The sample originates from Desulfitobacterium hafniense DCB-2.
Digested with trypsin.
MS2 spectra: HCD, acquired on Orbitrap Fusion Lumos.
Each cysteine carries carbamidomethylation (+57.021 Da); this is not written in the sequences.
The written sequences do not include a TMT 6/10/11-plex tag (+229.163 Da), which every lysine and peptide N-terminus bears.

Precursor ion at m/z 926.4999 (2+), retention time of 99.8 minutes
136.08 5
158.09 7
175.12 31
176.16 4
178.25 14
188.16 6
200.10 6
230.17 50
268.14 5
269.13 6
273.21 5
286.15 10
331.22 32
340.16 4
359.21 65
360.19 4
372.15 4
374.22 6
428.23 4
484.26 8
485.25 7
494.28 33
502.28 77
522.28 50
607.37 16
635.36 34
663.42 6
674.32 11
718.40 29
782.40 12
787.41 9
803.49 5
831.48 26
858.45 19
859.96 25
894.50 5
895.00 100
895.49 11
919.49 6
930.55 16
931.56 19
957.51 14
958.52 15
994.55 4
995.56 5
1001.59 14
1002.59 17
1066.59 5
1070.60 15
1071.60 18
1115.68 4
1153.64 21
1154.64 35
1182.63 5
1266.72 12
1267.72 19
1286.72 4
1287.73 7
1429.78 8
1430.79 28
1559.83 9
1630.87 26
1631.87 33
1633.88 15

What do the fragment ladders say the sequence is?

Precursor neutral mass is 1850.985 Da (m/z 926.4999, charge state 2+).

y-ion series, C-terminus onward, starting at 19.018 (water plus a proton):
y1 175.12: +156.10 = R
y3 374.22: +199.10 = a gap (could be A + Q, in either order)
y4 502.28: +128.06 = Q
y6 674.32: +172.04 = a gap (could be D + G, in either order)
y7 787.41: +113.09 = L/I
y8 858.45: +71.04 = A
y9 957.51: +99.06 = V
y10 1070.60: +113.09 = L/I
What remains between the final y ion and the whole peptide (MH+)? 781.39 = an unassigned stretch

b ladder as read from the N-terminus, with a proton (1.007) as the base:
b1 359.21: +358.20 = E with the terminal +229.16
b2 522.28: +163.07 = Y
b3 635.36: +113.08 = L/I
b4 782.40: +147.04 = M(+15.99)
b5 895.49: +113.09 = L/I
b6 994.55: +99.06 = V

From these steps alone: EYLM[Oxidation]LVAL[gap 172.04]Q[gap 199.10]R. Mass does not tell L from I, so L stands for either.

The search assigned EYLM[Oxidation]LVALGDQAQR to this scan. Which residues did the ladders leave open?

172.04 = GD (calculated 172.048)
199.10 = AQ (calculated 199.096)
The peptide's calculated mass is 1850.976 Da.

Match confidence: high
Peak labels: 136.08 -> immonium Y; 158.09 -> y1-NH3; 175.12 -> y1; 200.10 -> internal QA; 230.17 -> intact tag; 286.15 -> y2-NH3; 331.22 -> a1; 359.21 -> b1; 360.19 -> internal M[Oxidation]LV; 372.15 -> internal GDQA; 374.22 -> y3; 484.26 -> y4-H2O; 485.25 -> y4-NH3; 494.28 -> a2; 502.28 -> y4; 522.28 -> b2; 607.37 -> a3; 635.36 -> b3; 674.32 -> y6; 718.40 -> b4-CH4SO; 782.40 -> b4; 787.41 -> y7; 831.48 -> b5-CH4SO; 858.45 -> y8; 894.50 -> precursor-CH4SO^2; 895.49 -> b5; 930.55 -> b6-CH4SO; 931.56 -> b6-CH4SO iso1; 957.51 -> y9; 958.52 -> y9 iso1; 994.55 -> b6; 995.56 -> b6 iso1; 1001.59 -> b7-CH4SO; 1002.59 -> b7-CH4SO iso1; 1070.60 -> y10; 1071.60 -> y10 iso1; 1153.64 -> y11-CH4SO; 1266.72 -> y12-CH4SO; 1286.72 -> b10-CH4SO; 1429.78 -> y13-CH4SO